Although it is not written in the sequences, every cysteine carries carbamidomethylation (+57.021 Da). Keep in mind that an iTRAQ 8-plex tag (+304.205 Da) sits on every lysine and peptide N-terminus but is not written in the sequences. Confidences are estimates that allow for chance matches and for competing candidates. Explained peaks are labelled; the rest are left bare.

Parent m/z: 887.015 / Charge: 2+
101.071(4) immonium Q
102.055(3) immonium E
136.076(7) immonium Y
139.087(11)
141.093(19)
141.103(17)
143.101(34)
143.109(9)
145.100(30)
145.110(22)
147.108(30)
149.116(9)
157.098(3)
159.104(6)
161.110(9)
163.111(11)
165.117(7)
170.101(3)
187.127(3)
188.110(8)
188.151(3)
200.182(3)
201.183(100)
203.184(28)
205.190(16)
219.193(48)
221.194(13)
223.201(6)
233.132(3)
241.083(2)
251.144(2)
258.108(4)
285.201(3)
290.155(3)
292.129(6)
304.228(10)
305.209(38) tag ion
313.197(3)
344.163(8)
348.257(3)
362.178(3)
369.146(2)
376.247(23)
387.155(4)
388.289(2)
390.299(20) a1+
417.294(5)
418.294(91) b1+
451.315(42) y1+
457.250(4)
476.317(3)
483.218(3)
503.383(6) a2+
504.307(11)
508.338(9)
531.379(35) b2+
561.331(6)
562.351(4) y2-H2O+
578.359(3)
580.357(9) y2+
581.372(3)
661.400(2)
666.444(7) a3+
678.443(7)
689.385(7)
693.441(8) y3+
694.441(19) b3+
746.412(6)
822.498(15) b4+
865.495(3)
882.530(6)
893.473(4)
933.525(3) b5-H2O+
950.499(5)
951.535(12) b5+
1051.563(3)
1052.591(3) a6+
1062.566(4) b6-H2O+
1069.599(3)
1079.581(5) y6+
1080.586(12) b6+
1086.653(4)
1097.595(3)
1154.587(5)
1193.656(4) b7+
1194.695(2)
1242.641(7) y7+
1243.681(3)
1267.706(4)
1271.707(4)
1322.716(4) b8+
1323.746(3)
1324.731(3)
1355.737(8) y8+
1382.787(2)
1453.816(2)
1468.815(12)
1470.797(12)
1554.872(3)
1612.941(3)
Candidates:
1. ILYQEELEK (confidence 99%)
Matched intensity: 35% | Bond coverage: 8 of 8 | From protein: Ferredoxin--NADP reductase (petH, B0JT35) | Protein positions: 295-303 | Protein's organism: Microcystis aeruginosa | Observed mass: 1772.015 Da | Specificity: one end was not made by the enzyme | Order taken from the database: none

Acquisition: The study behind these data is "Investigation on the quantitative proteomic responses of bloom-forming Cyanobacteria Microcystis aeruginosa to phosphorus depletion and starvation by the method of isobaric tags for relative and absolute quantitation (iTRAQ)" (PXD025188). Sampled organism(s): Microcystis aeruginosa. Sample conditions: strain: FACHB-905; material: cells; medium: BG-11 with varied phosphorus; time: 7 days; mixed conditions: phosphorus 5.4 mg/L (2 replicates), 0.054 mg/L (3 replicates), 0 mg/L (3 replicates); fraction: SCX fraction 7. Proteolysis: trypsin. The spectra come from Q Exactive HF, and fragmentation was by HCD.